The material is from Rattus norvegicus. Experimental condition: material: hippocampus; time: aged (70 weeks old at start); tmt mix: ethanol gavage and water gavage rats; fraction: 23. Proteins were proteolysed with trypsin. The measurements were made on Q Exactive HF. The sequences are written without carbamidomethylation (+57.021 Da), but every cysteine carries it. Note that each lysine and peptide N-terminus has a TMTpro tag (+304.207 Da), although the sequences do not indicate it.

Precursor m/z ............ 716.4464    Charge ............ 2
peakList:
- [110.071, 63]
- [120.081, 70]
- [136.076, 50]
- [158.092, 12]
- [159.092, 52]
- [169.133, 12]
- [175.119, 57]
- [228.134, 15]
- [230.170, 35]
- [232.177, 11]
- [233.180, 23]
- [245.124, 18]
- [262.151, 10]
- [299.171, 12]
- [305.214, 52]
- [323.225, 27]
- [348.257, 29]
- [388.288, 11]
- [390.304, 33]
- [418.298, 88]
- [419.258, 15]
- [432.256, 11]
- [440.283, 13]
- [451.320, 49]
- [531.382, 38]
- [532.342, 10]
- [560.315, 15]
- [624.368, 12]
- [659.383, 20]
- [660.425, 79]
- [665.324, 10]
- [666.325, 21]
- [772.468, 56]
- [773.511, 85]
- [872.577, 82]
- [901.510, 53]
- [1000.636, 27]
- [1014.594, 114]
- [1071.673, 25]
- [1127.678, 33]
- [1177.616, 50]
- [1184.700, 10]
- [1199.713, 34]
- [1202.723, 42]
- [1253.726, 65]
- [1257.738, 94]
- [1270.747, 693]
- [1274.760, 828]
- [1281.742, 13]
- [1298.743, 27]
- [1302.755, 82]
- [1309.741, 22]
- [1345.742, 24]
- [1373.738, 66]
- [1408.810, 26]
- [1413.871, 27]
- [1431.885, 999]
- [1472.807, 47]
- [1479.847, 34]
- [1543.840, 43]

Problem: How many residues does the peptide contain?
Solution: Residues: 10.

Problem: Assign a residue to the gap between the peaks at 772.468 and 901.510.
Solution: That is a gap of 129.042, so it matches glutamate (E) (residue mass 129.043).

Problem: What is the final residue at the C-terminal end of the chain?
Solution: Arginine [R].

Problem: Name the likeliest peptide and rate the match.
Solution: LLEIVQAVSR
Probability: 99%
Competing matches: none in contention

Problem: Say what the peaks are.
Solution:
  158.09 y1-NH3
  175.12 y1
  245.12 y2-NH3
  262.15 y2
  305.21 cleaved tag
  390.30 a1
  418.30 b1
  432.26 y4
  531.38 b2
  560.32 y5
  659.38 y6
  660.43 b3
  772.47 y7
  773.51 b4
  872.58 b5
  901.51 y8
  1000.64 b6
  1014.59 y9
  1071.67 b7
  1431.89 p